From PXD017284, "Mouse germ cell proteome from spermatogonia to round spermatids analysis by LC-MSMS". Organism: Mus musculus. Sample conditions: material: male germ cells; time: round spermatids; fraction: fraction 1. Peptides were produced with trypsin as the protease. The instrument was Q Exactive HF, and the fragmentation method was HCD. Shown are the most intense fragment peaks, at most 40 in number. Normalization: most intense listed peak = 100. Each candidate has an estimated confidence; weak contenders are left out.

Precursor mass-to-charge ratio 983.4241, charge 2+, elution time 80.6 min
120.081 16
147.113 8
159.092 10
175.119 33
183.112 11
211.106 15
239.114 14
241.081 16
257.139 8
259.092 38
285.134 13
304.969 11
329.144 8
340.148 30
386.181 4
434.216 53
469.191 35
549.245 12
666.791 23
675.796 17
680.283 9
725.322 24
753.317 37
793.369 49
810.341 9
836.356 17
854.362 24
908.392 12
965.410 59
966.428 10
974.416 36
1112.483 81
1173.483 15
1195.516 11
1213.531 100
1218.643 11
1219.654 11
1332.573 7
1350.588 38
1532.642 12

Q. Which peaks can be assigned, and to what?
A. 1213.531 is y10 | 1112.483 is y9 | 965.410 is y8 | 434.216 is y3 | 793.369 is y6 | 259.092 is int(EE) | 1350.588 is y11 | 753.317 is b6 | 974.416 is precursor-H2O²⁺ | 469.191 is b4 | 175.119 is y1 | 340.148 is b3 | 854.362 is b7 | 725.322 is a6 | 666.791 is y11-H2O²⁺ | 675.796 is y11²⁺ | 836.356 is b7-H2O | 120.081 is F immonium | 241.081 is int(EE-H2O) | 211.106 is b2 | 1173.483 is b10 | 239.114 is int(HT) | 285.134 is int(FH) | 1532.642 is b13 | 908.392 is y7 | 549.245 is y4 | 1195.516 is y10-H2O | 183.112 is a2 | 680.283 is y5 | 257.139 is int(FH-CO) | 1332.573 is y11-H2O | 386.181 is int(FHT)

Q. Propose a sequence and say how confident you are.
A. [-17.0265]-QVEEFHTFGDLMDMQR, 99%